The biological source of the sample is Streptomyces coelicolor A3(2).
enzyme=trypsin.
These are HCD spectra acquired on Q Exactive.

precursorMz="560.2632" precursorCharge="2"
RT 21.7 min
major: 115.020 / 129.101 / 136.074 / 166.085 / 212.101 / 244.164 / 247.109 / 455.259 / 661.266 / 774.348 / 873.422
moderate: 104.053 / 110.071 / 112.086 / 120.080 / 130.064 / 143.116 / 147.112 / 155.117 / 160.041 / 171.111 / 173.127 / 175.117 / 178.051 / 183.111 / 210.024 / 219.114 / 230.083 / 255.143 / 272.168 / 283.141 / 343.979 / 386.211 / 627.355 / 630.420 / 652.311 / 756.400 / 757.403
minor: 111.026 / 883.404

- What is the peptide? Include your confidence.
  {"VM[+15.9949]VIC[+57.0215]DNPR": "very strong"}

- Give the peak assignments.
  175.117 -> y1 | 272.168 -> y2 | 386.211 -> y3 | 661.266 -> y5 | 774.348 -> y6 | 873.422 -> y7 | 247.109 -> b2 | 255.143 -> y2-17 | 183.111 -> b2-64 | 219.114 -> a2 | 104.053 -> M immonium | 112.086 -> R-17 immonium

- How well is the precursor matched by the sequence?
  Expected m/z 560.2679; deviation -8.4 ppm.

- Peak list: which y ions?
  y1, y2, y3, y5, y6 and y7.

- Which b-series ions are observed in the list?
  b2.